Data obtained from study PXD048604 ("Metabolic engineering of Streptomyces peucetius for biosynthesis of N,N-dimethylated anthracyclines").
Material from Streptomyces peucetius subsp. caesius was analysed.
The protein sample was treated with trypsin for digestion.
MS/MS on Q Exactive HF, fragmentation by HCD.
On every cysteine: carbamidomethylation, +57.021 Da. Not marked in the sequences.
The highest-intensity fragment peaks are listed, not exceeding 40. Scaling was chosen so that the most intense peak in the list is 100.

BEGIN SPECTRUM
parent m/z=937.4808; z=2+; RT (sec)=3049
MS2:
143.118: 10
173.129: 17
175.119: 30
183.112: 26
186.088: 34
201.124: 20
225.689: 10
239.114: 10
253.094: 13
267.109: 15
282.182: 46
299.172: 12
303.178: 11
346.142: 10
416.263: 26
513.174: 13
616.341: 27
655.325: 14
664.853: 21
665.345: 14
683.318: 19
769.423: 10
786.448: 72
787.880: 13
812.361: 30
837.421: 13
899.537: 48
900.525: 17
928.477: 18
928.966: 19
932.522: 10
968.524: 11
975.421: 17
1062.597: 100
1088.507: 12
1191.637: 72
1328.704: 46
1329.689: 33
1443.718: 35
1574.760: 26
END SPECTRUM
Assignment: VTVMDHEYLGLAELQR
Chance of being right: 0.99
Chemical formula: C82H132N22O26S
Theoretical neutral mass: 1872.9404 Da
Precursor mass error: +3.6 ppm
Share of listed intensity explained: 85%
Precursor neutral mass: 1872.947 Da
Residues whose order the peaks leave open: V1-T2, G10-L11, A12-E13
Annotation: 173.129 is a2 | 175.119 is y1 | 183.112 is b2-H2O | 201.124 is b2 | 239.114 is internal-HE-CO | 253.094 is internal-DH | 267.109 is internal-HE | 282.182 is b3-H2O | 303.178 is y2 | 346.142 is internal-VMD | 416.263 is y3 | 513.174 is internal-MDHE | 616.341 is y5 | 655.325 is a6 | 664.853 is y11^2 | 683.318 is b6 | 769.423 is y7-NH3 | 786.448 is y7 | 787.880 is y13^2 | 812.361 is b7 | 837.421 is y14^2 | 899.537 is y8 | 928.477 is parent-H2O^2 | 928.966 is parent-NH3^2 | 975.421 is b8 | 1062.597 is y9 | 1088.507 is b9 | 1191.637 is y10 | 1328.704 is y11 | 1443.718 is y12 | 1574.760 is y13